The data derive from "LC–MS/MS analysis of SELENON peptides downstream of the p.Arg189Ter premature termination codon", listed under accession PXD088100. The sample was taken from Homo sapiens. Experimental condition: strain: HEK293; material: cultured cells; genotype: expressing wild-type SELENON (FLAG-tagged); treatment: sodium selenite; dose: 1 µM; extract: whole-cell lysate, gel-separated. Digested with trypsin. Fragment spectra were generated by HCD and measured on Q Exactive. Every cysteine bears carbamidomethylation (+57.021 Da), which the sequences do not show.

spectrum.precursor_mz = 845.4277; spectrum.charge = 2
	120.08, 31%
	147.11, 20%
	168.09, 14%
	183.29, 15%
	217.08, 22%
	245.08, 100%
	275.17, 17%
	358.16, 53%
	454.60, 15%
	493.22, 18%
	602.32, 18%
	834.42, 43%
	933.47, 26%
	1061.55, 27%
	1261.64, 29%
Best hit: DELASLQVTMQQAQK
Estimated probability: 99%
Mods: none
Monoisotopic mass: 1688.8403 Da
Precursor error: +0.3 ppm
Cleavages seen: 8 of 14
Precursor neutral mass: 1688.841 Da
Order taken from the database: D1-E2, A4-L6, T9-M10, Q11-A13
Peak labels: y1 at 147.11, y2 at 275.17, y5 at 602.32, y7 at 834.42, y8 at 933.47, y9 at 1061.55, b2 at 245.08, b3 at 358.16, a2 at 217.08